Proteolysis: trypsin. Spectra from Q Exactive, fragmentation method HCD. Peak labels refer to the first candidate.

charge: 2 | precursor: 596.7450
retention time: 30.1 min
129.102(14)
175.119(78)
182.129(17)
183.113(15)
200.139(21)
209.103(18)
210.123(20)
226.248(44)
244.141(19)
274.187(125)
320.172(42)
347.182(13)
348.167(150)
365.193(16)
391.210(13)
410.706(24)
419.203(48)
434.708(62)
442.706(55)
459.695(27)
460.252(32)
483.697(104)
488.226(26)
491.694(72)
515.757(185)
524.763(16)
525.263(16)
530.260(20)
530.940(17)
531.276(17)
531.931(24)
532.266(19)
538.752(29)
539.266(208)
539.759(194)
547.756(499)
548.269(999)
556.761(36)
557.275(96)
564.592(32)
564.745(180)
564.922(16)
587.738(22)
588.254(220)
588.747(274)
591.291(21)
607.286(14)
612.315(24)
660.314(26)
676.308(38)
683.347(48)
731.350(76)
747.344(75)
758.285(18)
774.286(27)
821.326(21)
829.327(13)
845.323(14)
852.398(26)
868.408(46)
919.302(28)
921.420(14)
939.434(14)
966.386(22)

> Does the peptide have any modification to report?
Yes: cyclisation to pyroglutamate on the N-terminus, phosphorylation on S5 and oxidation on M6.

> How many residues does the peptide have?
10 residues.

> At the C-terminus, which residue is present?
The residue is arginine (R).

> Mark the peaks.
y1	175.119
y2	274.187
y4	460.252
y5	607.286
y6	774.286
y7	845.323
y8(2+)	491.694
b3	348.167
b4	419.203
b8	919.302
y6-98	676.308
y7-98	747.344
y8-98(2+)	442.706
y8-64(2+)	459.695
b5-98	488.226
b8-98	821.326
a2	183.113
a3	320.172
a4	391.210
precursor-98(2+)	547.756
precursor-64(2+)	564.745
precursor-18(2+)	587.738

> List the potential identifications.
[Gln->pyro-Glu]-QVHAS[Phospho]M[Oxidation]GEVR
How sure: 0.99

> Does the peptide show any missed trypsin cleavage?
No missed sites.

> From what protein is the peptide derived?
Serine/threonine-protein kinase SRK2B (SRK2B, Q9C958), residues 350 to 359; number of other genes with the same peptide: 2.